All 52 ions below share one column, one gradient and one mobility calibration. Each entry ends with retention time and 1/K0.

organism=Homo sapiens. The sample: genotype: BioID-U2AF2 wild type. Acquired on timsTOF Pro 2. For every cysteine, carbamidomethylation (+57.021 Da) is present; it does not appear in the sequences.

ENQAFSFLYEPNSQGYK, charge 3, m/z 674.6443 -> 1/K0 0.921, RT 76.5 min
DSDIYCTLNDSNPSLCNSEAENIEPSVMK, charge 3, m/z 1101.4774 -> 1/K0 1.099, RT 80.2 min
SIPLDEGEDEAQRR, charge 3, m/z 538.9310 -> 1/K0 0.849, RT 39.6 min
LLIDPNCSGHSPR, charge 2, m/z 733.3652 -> 1/K0 1.056, RT 42.7 min
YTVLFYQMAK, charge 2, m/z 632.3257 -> 1/K0 0.948, RT 72.8 min
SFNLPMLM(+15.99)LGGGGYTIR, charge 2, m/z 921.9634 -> 1/K0 1.119, RT 94.0 min
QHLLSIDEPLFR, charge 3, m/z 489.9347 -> 1/K0 0.798, RT 73.0 min
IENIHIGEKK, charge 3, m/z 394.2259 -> 1/K0 0.741, RT 38.9 min
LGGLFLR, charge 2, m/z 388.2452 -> 1/K0 0.781, RT 65.6 min
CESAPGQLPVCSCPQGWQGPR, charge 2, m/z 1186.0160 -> 1/K0 1.237, RT 62.8 min
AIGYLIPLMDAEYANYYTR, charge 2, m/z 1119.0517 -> 1/K0 1.267, RT 99.4 min
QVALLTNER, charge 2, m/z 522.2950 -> 1/K0 0.906, RT 45.2 min
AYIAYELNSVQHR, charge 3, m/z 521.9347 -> 1/K0 0.864, RT 54.2 min
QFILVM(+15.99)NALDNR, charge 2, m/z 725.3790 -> 1/K0 1.032, RT 71.3 min
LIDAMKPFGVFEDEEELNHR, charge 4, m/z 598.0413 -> 1/K0 0.925, RT 78.8 min
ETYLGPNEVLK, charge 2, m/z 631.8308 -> 1/K0 0.961, RT 58.7 min
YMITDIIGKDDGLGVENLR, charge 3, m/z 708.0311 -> 1/K0 0.911, RT 85.3 min
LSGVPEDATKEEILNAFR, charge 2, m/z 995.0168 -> 1/K0 1.217, RT 75.1 min
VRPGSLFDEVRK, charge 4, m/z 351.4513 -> 1/K0 0.724, RT 45.7 min
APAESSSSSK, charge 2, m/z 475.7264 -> 1/K0 0.813, RT 7.8 min
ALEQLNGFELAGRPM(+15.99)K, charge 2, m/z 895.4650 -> 1/K0 1.206, RT 61.8 min
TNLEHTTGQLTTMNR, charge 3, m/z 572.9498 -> 1/K0 0.872, RT 41.6 min
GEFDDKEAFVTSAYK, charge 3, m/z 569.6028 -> 1/K0 0.882, RT 57.8 min
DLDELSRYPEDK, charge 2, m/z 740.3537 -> 1/K0 1.039, RT 52.2 min
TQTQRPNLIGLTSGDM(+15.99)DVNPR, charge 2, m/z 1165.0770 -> 1/K0 1.267, RT 57.4 min
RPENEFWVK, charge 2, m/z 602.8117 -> 1/K0 0.943, RT 43.6 min
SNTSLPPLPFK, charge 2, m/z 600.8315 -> 1/K0 0.907, RT 71.2 min
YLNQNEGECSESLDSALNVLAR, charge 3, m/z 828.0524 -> 1/K0 1.050, RT 82.2 min
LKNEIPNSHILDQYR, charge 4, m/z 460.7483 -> 1/K0 0.832, RT 54.8 min
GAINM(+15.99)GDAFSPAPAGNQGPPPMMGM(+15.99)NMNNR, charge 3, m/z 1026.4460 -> 1/K0 1.046, RT 68.0 min
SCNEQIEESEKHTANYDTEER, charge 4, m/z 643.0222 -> 1/K0 0.925, RT 32.6 min
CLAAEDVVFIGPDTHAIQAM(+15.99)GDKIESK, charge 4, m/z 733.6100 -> 1/K0 1.002, RT 72.9 min
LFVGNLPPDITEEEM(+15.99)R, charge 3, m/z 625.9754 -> 1/K0 0.901, RT 76.4 min
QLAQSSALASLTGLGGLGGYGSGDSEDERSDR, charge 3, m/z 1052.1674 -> 1/K0 1.063, RT 82.3 min
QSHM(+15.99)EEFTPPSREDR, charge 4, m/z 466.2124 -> 1/K0 0.839, RT 28.3 min
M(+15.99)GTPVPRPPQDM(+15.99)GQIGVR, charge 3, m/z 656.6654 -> 1/K0 0.863, RT 47.7 min
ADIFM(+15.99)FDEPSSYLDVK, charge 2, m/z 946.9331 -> 1/K0 1.135, RT 89.3 min
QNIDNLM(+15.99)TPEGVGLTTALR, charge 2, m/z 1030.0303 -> 1/K0 1.210, RT 76.2 min
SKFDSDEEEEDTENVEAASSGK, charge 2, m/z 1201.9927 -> 1/K0 1.249, RT 43.3 min
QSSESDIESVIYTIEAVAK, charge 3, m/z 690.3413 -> 1/K0 0.974, RT 103.2 min
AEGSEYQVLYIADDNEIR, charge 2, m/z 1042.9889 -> 1/K0 1.205, RT 76.2 min
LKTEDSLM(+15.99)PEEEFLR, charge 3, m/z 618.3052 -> 1/K0 0.861, RT 64.6 min
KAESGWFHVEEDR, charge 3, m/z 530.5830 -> 1/K0 0.850, RT 43.6 min
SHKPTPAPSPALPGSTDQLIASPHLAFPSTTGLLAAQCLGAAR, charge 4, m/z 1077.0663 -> 1/K0 1.070, RT 86.8 min
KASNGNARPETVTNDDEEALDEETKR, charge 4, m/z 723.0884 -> 1/K0 1.017, RT 40.1 min
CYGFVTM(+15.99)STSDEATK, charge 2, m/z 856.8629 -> 1/K0 1.069, RT 48.9 min
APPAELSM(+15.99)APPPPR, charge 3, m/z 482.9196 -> 1/K0 0.871, RT 46.4 min
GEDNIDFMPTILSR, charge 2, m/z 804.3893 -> 1/K0 1.029, RT 85.1 min
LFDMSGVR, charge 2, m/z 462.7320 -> 1/K0 0.825, RT 58.2 min
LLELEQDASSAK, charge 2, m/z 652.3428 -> 1/K0 0.983, RT 53.1 min
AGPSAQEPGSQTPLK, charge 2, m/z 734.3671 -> 1/K0 1.022, RT 36.5 min
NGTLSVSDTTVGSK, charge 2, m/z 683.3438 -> 1/K0 0.994, RT 41.7 min